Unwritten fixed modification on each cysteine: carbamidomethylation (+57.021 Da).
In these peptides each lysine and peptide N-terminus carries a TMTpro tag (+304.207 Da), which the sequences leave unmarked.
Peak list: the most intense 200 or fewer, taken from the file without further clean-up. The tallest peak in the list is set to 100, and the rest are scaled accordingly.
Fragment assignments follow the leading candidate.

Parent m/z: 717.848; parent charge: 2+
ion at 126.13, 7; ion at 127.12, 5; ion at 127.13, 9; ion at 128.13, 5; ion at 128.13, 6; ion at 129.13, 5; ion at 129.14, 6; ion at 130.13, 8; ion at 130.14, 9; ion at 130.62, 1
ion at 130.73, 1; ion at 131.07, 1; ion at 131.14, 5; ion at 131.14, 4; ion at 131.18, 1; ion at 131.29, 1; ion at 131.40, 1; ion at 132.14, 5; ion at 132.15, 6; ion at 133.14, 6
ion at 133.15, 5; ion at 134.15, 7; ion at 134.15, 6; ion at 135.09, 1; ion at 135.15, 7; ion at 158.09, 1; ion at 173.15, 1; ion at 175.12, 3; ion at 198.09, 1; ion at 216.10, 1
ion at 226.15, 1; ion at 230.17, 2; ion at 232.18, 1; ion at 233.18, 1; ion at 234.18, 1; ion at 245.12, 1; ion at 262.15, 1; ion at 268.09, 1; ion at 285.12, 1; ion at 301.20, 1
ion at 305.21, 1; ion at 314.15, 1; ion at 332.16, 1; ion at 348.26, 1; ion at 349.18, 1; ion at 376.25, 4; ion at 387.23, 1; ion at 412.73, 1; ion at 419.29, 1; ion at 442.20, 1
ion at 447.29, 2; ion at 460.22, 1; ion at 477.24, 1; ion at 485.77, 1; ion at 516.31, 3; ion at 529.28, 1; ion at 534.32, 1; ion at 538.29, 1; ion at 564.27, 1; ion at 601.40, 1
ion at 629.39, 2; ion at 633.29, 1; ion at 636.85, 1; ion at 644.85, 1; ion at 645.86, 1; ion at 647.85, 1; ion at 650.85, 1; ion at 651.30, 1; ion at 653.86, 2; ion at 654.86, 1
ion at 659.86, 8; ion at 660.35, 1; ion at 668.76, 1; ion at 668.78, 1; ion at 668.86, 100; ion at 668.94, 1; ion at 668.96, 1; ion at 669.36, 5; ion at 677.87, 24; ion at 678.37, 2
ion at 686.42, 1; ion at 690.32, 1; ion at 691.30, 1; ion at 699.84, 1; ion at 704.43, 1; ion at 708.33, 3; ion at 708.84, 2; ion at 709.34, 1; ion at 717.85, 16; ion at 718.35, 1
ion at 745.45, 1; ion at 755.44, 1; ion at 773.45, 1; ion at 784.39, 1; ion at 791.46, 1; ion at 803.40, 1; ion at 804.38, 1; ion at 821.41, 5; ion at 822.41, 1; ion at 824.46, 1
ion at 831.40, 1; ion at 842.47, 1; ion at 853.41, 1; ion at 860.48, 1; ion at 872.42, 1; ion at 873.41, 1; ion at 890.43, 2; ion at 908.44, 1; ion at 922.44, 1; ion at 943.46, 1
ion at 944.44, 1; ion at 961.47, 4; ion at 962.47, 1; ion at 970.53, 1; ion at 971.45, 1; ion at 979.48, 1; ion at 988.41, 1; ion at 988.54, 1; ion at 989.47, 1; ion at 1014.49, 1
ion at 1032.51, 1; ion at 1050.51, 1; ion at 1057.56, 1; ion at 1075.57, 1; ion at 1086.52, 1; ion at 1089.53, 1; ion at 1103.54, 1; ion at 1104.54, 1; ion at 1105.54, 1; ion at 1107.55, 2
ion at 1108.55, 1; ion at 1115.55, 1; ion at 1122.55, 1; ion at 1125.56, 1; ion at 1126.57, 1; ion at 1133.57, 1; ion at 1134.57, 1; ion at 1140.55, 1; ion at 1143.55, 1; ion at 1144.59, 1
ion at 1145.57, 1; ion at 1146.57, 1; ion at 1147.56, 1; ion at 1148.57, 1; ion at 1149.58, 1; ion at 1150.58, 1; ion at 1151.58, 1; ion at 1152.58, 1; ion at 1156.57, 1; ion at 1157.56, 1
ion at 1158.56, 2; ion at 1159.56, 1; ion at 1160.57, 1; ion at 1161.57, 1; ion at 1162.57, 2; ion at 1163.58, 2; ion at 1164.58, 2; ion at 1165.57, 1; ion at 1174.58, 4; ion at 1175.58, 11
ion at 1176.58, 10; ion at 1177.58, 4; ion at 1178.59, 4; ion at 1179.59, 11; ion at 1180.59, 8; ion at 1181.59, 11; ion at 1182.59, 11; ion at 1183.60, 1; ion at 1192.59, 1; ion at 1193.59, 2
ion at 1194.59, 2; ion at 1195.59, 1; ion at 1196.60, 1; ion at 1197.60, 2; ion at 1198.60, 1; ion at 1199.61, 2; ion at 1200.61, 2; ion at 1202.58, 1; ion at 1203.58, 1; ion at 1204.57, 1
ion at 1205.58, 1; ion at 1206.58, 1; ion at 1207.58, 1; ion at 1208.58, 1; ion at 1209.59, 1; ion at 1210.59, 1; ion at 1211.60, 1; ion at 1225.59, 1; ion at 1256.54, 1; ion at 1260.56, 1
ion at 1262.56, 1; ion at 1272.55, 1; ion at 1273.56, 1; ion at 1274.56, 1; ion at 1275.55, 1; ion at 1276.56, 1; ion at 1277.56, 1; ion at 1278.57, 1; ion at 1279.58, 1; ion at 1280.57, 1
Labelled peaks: y1 = 175.12, y2 = 262.15, y3 = 349.18, y4 = 477.24, y5 = 564.27, y6 = 651.30, y7 = 708.33, y8 = 821.41, y9 = 988.41, b1 = 376.25, b2 = 447.29, b5 = 784.39, b8 = 1086.52, y1-17 = 158.09, y2-17 = 245.12, y3-17 = 332.16, y4-17 = 460.22, y6-18 = 633.29, y7-18 = 690.32, y7-17 = 691.30, y8-18 = 803.40, y8-17 = 804.38, y9-98 = 890.43, y10-98 = 961.47, b3-98 = 516.31, b4-98 = 629.39, b5-98 = 686.42, b6-98 = 773.45, b6-18 = 853.41, b7-98 = 860.48, b8-98 = 988.54, b9-98 = 1075.57, a1 = 348.26, a2 = 419.29, precursor-98(2+) = 668.86, precursor-18(2+) = 708.84, precursor(2+) = 717.85, int(SQ-18) = 198.09, int(SQ) = 216.10, tag ion = 305.21, reporter ion = 126.13, reporter ion = 127.12, reporter ion = 127.13, reporter ion = 128.13, reporter ion = 128.13, reporter ion = 129.13, reporter ion = 129.14, reporter ion = 130.13, reporter ion = 130.14, reporter ion = 131.14, reporter ion = 131.14, reporter ion = 132.14, reporter ion = 132.15, reporter ion = 133.14, reporter ion = 133.15, reporter ion = 134.15, reporter ion = 134.15, reporter ion = 135.15, precursor-98(2+)+i = 669.36, precursor-18(2+)+i = 709.34, precursor(2+)+i = 718.35, y8+i = 822.41, y10-98+i = 962.47
Sequence: AAS(ph)LGSSQSSR
ID confidence: very high
PTMs: phosphorylation on S3; Monoisotopic mass: 1433.6836 Da; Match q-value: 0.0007; From protein: Isoform 5 of Calpastatin (CAST, P20810-5); Position in protein: 49-59; Order not shown by the fragments: none

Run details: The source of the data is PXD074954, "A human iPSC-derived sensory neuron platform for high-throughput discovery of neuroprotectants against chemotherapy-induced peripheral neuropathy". Species: Homo sapiens. Sample details: run type: fraction series; extract: Fe-NTA phosphopeptide enrichment; fraction: 11. Proteins were digested with trypsin. Run on Orbitrap Ascend, fragmented with HCD.